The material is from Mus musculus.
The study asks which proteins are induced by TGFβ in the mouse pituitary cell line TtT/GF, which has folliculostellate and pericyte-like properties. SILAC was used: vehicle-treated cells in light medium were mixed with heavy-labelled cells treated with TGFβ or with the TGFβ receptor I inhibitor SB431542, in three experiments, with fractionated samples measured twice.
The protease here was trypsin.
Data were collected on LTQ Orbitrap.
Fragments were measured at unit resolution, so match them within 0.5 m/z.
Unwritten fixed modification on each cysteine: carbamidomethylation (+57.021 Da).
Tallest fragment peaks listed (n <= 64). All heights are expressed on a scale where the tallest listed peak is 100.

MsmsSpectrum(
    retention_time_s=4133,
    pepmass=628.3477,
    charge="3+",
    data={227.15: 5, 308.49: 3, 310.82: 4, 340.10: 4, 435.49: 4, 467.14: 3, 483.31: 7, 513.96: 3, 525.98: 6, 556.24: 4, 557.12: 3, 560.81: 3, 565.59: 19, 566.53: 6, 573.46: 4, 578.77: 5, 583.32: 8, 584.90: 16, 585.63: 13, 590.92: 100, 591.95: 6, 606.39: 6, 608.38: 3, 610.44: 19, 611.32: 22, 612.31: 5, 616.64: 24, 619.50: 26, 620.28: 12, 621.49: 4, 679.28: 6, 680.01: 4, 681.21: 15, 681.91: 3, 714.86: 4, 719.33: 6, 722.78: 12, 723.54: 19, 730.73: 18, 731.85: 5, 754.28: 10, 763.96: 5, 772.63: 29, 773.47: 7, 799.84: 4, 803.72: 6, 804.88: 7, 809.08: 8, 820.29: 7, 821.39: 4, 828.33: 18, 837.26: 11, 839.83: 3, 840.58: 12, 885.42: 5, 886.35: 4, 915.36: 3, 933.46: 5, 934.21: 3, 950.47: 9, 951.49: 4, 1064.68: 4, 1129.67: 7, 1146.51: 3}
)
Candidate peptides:
- LPEVSVEPVLTVHSENK(+6) [almost certain, 99%]
Modifications: a heavy SILAC label on K17
Elemental formula: C77[13C]6H137N21O28
Calculated monoisotopic mass: 1882.0143 Da
Precursor mass error: +3.7 ppm
Cleavages seen: 11 of 16
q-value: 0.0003
Protein's organism: Mus musculus
Measured neutral mass: 1882.021 Da
Ion assignments: 590.92 = y16^3 | 772.63 = y14^2 | 565.59 = y10^2 | 722.78 = y13^2 | 837.26 = y15^2 | 754.28 = b7 | 950.47 = b9 | 583.32 = b11^2 | 809.08 = b15^2 | 483.31 = y4 | 820.29 = y7 | 1129.67 = y10 | 719.33 = y6 | 679.28 = y12^2 | 933.46 = y8 | 885.42 = y16^2 | 340.10 = b3 | 821.39 = y7 isotope | 951.49 = b9 isotope